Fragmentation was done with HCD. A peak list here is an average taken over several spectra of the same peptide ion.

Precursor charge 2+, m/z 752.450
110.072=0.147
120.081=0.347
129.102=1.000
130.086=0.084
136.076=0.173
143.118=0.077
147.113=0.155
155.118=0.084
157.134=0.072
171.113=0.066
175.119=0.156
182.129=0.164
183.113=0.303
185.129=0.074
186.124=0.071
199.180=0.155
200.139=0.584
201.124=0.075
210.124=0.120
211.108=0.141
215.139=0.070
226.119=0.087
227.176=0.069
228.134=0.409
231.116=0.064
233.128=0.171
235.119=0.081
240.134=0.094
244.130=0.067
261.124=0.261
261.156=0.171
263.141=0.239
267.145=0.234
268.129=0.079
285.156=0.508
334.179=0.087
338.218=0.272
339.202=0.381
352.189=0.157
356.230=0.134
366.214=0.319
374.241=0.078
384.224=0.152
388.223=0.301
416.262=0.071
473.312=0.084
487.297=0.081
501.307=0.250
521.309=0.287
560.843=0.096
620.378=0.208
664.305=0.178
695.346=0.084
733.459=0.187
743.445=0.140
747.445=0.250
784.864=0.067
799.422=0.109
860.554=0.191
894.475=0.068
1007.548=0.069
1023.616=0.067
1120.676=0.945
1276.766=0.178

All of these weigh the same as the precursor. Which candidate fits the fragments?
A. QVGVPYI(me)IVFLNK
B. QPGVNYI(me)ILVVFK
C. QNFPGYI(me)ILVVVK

It's A: QVGVPYI(me)IVFLNK. b and y ion matches: 14 for A, 2 for B and 1 for C.

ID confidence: 99%
Labelled peaks: 129.102 [y1-H2O], 1120.676 [y9], 200.139 [a2], 285.156 [b3], 228.134 [b2], 120.081 [imm. F], 366.214 [b4-H2O], 388.223 [int(PYI(me))], 521.309 [y4], 261.124 [int(PY)], 501.307 [int(PYI(me)I)], 747.445 [int(PYI(me)IVF)], 267.145 [b3-H2O], 620.378 [y5], 860.554 [y7], 733.459 [y6], 1276.766 [y11], 136.076 [imm. Y], 261.156 [y2], 233.128 [int(PY-CO)], 147.113 [y1], 384.224 [b4], 211.108 [b2-NH3], 743.445 [parent-H2O 2+], 356.230 [y3-H2O], 210.124 [b2-H2O], 560.843 [y9 2+], 130.086 [y1-NH3], 473.312 [int(IVFL)], 487.297 [int(VPYI(me))], 268.129 [b3-NH3], 374.241 [y3], 244.130 [y2-NH3], 1023.616 [y8]